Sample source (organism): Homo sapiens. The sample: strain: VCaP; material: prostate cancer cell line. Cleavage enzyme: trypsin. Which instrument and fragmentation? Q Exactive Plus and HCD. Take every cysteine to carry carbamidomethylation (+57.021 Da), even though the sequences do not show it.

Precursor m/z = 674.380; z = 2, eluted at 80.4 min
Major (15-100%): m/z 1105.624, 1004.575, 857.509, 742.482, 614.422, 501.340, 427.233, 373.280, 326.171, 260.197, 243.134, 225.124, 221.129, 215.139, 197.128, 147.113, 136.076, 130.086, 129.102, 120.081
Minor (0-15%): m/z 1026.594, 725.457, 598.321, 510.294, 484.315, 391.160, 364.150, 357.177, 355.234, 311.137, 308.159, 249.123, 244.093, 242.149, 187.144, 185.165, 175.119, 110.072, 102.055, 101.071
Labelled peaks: 147.113 (y1), 260.197 (y2), 373.280 (y3), 501.340 (y4), 614.422 (y5), 742.482 (y6), 857.509 (y7), 1004.575 (y8), 1105.624 (y9), 243.134 (b2), 129.102 (y1-H2O), 130.086 (y1-NH3), 484.315 (y4-NH3), 725.457 (y6-NH3), 225.124 (b2-H2O), 326.171 (b3-H2O), 102.055 (a1), 215.139 (a2), 221.129 (TF-CO internal), 242.149 (QL internal), 244.093 (DQ internal), 249.123 (TF internal), 355.234 (LQL internal), 357.177 (DQL internal), 364.150 (TFD internal), 391.160 (FDQ internal), 101.071 (Imm-Q), 120.081 (Imm-F)
Proposed peptide: ELTFDQLQLLK
Estimated confidence: 0.99
Mods: none; Theoretical neutral mass: 1346.7446 Da; From protein: Glycerophosphocholine phosphodiesterase GPCPD1 (GPCPD1, Q9NPB8); Measured neutral mass: 1346.745 Da